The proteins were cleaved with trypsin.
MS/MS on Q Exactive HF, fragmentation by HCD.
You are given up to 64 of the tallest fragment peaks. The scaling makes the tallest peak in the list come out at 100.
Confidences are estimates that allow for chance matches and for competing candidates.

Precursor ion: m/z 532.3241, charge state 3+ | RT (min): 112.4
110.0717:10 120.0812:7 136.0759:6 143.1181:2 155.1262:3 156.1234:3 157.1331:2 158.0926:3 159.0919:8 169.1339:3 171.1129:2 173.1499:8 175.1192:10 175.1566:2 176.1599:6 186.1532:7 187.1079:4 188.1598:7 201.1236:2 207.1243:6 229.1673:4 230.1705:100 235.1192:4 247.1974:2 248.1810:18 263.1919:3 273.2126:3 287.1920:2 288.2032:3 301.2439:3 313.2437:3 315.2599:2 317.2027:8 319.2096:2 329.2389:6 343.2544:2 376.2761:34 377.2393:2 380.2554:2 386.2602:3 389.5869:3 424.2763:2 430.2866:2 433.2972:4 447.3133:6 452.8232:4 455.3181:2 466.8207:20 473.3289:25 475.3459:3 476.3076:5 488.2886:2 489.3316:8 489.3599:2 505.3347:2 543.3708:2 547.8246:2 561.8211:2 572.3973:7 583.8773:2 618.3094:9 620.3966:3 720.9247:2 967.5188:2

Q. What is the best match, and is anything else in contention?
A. (tmt)-SWDK(tmt)FPK(tmt) 98%

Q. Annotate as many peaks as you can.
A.
ion	m/z
immonium F	120.08
immonium W	159.09
whole tag	230.17
b1	317.20
y1	376.28
y2-18	455.32
y2	473.33
b4(2+)	488.29
y4(2+)	489.33
b5(2+)	561.82
b3	618.31
y3	620.40

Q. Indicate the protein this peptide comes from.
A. Flavin-containing monooxygenase (EMIHUDRAFT_413815, R1CZQ0), residues 86 to 92.